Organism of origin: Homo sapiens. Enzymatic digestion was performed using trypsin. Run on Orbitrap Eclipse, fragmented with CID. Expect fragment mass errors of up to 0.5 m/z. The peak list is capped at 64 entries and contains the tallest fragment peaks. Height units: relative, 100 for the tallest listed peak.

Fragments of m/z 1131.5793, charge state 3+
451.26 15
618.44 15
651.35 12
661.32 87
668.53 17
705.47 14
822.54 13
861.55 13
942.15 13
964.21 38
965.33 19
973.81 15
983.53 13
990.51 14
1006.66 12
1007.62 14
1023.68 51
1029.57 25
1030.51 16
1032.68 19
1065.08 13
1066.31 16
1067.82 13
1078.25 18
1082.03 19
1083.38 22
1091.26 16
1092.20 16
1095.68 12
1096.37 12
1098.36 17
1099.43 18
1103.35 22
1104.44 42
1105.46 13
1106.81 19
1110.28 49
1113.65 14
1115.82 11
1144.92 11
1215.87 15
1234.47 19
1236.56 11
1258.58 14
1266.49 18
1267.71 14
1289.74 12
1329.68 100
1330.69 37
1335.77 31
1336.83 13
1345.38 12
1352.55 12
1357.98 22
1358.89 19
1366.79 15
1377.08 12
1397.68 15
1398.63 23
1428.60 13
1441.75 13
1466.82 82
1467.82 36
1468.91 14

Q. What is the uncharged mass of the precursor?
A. Computed: 3391.716 Da. Method: (m/z − 1.00728) × 3.

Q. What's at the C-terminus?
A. Residue: arginine (R).

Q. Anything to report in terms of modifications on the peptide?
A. Modified: yes (a TMTpro tag on the N-terminus and carbamidomethylation on C25).

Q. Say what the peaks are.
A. 661.32 (y5), 861.55 (y7 +SL), 990.51 (y8 +E), 1329.68 (y11 +PLE), 1428.60 (y12 +V), 822.54 (y14 2+ +QS), 964.21 (y16 2+ +PW), 1029.57 (y17 2+ +M), 618.44 (b3 +(+304.21)-TVL), 705.47 (b4 +S), 1006.66 (b7 +PGF), 1236.56 (b9 +TE), 1335.77 (b10 +V), 1466.82 (b11 +M), 1032.68 (b16 2+), 1366.79 (b22 2+), 1023.68 (b16-H2O 2+), 1357.98 (b22-H2O 2+), 1330.69 (y11 M+1), 1336.83 (b10 M+1), 1467.82 (b11 M+1)

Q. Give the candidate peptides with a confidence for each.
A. (+304.21)-TVLSPGFTEVMPWQSVPLEESLPTC(+57.02)QR (99%)

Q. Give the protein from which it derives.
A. DNA topoisomerase 3-beta-1 (TOP3B, O95985), residues 446 to 472.

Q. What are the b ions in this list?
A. b3, b4, b7, b9, b10, b11, b16 and b22.